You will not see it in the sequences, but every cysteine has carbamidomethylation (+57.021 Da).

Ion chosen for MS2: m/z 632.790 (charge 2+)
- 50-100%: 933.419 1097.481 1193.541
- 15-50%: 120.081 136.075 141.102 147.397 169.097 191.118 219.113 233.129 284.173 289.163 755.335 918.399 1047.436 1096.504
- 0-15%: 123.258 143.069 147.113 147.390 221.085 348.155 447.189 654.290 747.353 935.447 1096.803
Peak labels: y1 +K at 147.113; y2 +H at 284.173; y6 at 747.353; y8 +GE at 933.419; y10 +PY at 1193.541; b2 +AP at 169.097; a2 at 141.102; PYGE internal at 447.189; imm. Y at 136.075
First choice: APYGEYGGWHK
Estimated probability: 99%
Elemental formula: C60H77N15O16
Monoisotopic mass: 1263.5673 Da
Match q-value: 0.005
Neutral mass: 1263.565 Da
Cleavage: one end was not made by the enzyme

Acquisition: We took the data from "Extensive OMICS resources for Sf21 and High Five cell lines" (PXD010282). Species listed for the study: Spodoptera frugiperda and Trichoplusia ni. The protein sample was treated with trypsin for digestion. The software merged each recognised isotope cluster into one peak at charge 1.